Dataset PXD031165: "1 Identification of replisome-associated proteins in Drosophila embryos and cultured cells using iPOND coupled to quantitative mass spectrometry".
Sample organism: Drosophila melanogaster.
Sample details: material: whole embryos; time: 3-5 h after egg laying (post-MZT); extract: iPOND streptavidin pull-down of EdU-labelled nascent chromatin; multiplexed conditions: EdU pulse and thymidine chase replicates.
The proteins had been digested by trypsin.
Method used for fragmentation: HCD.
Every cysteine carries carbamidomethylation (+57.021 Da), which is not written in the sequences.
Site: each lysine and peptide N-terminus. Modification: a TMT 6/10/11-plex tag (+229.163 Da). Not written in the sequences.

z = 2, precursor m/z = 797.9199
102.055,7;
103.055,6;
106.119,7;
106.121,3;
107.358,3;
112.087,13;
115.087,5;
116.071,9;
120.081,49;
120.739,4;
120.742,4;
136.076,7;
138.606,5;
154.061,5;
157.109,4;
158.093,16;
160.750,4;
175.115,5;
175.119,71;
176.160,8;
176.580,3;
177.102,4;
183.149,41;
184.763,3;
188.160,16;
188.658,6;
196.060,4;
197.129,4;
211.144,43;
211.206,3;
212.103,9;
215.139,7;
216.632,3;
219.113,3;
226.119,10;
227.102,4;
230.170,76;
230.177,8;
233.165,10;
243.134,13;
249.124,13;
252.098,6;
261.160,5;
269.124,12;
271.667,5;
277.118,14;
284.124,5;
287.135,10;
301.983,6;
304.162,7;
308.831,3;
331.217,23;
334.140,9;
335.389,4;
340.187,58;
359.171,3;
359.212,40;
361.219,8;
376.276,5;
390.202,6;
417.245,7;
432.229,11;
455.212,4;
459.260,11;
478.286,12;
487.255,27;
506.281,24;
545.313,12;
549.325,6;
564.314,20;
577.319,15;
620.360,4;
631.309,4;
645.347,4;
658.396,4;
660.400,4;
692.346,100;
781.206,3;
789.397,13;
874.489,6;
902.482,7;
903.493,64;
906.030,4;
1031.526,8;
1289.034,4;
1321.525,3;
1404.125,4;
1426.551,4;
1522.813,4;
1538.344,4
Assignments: 175.12 is y1+ +R; 304.16 is y2+ +E; 417.25 is y3+ +I; 564.31 is y4+ +F; 903.49 is y7+ +PIE; 359.21 is b1+ +E; 506.28 is b2+ +F; 577.32 is b3+ +A; 692.35 is b4+ +D; 789.40 is b5+ +P; 902.48 is b6+ +I; 1031.53 is b7+ +E; 157.11 is y1-H2O+; 158.09 is y1-NH3+; 287.14 is y2-NH3+; 331.22 is a1+; 478.29 is a2+; 549.33 is a3+; 874.49 is a6+; 183.15 is internal-PI-CO; 211.14 is internal-PI; 215.14 is internal-IE-CO; 219.11 is internal-FA; 233.17 is internal-FI-CO; 243.13 is internal-IE; 249.12 is internal-EF-CO; 261.16 is internal-FI; 277.12 is internal-EF; 284.12 is internal-ADP; 334.14 is internal-FAD; 340.19 is internal-PIE; 390.20 is internal-IEF; 455.21 is internal-DPIE; 487.26 is internal-PIEF; 102.06 is Imm-E; 112.09 is Imm-R-NH3; 120.08 is Imm-F; 230.17 is tag ion
Proposed peptides: {"EFADPIEFIER": "99%"}
Molecular formula: C71[13C]4H112N15[15N]O22 | Calculated monoisotopic mass: 1593.8242 Da | Error: +0.7 ppm | Intensity explained: 75% | Backbone bonds with an ion: 10 of 10 | Observed mass: 1593.825 Da | Order not fixed by the main ion series: none